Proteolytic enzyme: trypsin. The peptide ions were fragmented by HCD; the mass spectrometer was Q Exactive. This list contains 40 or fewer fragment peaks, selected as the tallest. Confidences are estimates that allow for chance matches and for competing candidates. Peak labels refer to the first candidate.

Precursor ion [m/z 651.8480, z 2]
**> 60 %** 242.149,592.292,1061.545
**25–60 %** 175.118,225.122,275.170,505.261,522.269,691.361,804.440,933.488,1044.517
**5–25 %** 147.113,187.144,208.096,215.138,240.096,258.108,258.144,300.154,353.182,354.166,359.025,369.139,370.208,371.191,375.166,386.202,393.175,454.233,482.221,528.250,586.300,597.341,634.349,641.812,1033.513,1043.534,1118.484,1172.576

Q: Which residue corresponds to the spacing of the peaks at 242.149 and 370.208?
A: The distance between the peaks is 128.059, which fits the residue mass of glutamine (Q), 128.059.

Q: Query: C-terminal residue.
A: Lysine (K)

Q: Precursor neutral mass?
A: 1301.681 Da [(m/z − 1.00728) × 2].

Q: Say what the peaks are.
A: y1 at 147.113; b2-NH3 at 225.122; int. QE-H2O at 240.096; b2 at 242.149; int. QE at 258.108; y2-NH3 at 258.144; y2 at 275.170; b3-NH3 at 353.182; b3 at 370.208; int. QEL at 371.191; y3-H2O at 386.202; b4-NH3 at 482.221; y4 at 505.261; y9-H2O^2 at 522.269; y10-H2O^2 at 586.300; y5 at 592.292; y6 at 691.361; y7 at 804.440; y8 at 933.488; y9-H2O at 1043.534; y9-NH3 at 1044.517; y9 at 1061.545; y10-NH3 at 1172.576

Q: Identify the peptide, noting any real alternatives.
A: LQQELVSTEQK
Reliability: 0.99
Not ruled out: none close

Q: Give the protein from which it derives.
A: A-kinase anchoring protein 9 (Akap9, A0A0G2K548), residues 2324 to 2334.

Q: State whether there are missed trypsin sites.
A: It has none.